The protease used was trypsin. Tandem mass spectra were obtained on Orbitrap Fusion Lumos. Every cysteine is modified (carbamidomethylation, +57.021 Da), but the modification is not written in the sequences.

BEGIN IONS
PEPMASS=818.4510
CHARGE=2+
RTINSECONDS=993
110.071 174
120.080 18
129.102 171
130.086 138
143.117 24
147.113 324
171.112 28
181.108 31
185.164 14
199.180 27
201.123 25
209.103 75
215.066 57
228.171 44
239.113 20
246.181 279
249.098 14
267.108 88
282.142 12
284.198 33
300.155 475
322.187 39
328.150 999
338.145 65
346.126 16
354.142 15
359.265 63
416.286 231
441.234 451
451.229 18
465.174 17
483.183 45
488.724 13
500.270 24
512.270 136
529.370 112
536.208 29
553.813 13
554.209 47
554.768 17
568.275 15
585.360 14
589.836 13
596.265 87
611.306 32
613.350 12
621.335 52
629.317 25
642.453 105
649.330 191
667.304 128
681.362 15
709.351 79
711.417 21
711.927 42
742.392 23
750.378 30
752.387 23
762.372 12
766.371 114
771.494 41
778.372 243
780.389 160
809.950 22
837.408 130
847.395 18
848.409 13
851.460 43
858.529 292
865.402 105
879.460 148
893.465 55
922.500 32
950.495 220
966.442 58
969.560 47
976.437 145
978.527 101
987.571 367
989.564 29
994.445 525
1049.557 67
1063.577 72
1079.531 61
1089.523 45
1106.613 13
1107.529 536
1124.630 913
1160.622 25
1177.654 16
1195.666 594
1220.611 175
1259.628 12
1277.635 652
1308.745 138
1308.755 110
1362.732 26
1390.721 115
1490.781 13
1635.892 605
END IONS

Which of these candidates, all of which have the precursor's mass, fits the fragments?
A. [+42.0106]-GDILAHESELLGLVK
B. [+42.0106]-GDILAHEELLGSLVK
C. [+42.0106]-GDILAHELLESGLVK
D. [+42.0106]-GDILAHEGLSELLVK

A = [+42.0106]-GDILAHESELLGLVK. Ion types: b and y; matched: 25 for A, 17 for B, 19 for C and 17 for D.

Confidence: 0.99
Peak assignments: 110.07: imm(H), 129.10: y1-18, 130.09: y1-17, 143.12: int. LG-28, 147.11: y1, 171.11: int. LG, 181.11: int. AH-28, 209.10: int. AH, 215.07: b2, 228.17: y2-18, 239.11: int. HE-28, 246.18: y2, 249.10: int. HE-18, 267.11: int. HE, 284.20: int. LLG, 300.16: a3, 322.19: int. LAH, 328.15: b3, 338.15: int. AHE, 346.13: int. ESE, 354.14: int. HES, 359.27: y3, 416.29: y4, 441.23: b4, 451.23: int. LAHE, 483.18: int. HESE, 488.72: b9-18(2+), 512.27: b5, 529.37: y5, 553.81: y10-18(2+), 621.34: a6, 642.45: y6, 649.33: b6, 711.42: y13(2+), 750.38: a7, 771.49: y7, 778.37: b7, 837.41: a8, 847.40: b8-18, 858.53: y8, 865.40: b8, 969.56: y9-18, 976.44: b9-18, 987.57: y9, 994.45: b9, 1079.53: a10, 1089.52: b10-18, 1106.61: y10-18, 1107.53: b10, 1124.63: y10, 1177.65: y11-18, 1195.67: y11, 1220.61: b11, 1259.63: b12-18, 1277.64: b12, 1308.76: y12, 1362.73: a13, 1390.72: b13, 1635.89: precursor